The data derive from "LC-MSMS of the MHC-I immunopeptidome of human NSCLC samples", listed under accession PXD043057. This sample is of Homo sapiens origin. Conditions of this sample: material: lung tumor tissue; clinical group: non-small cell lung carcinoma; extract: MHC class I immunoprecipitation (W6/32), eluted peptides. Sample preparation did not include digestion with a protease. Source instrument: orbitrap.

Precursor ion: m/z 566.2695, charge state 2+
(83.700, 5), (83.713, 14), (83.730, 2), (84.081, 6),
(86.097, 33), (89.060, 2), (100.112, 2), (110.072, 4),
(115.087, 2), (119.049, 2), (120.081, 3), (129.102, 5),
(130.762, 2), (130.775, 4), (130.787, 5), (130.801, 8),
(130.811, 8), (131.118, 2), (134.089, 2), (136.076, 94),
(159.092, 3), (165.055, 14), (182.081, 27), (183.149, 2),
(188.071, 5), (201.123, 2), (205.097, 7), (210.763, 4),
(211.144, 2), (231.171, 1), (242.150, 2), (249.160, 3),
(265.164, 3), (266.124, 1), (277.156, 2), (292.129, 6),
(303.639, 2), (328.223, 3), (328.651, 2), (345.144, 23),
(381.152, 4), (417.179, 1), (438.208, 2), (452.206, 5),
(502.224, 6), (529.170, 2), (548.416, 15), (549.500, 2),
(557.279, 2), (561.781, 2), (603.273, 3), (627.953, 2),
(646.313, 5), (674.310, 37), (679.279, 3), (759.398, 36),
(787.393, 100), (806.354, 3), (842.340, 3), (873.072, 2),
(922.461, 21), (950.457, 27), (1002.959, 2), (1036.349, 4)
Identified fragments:
182.081,y1 +Y
345.144,y2 +Y
502.224,b4
603.273,b5 +T
674.310,b6 +A
787.393,b7 +L
950.457,b8 +Y
328.651,b6-H2O^2
646.313,a6
759.398,a7
922.461,a8
249.160,internal LY-CO
277.156,internal LY
86.097,immonium L/I
136.076,immonium Y
Peptide matches:
#1 RTEDTALYY (90%)
#2 SERTEALYY (5%)
Modified residues: none
Precursor error: +0.0 ppm
Cleavages seen: 5 of 8
Organism: Homo sapiens
Stretches of unproven order: R1-D4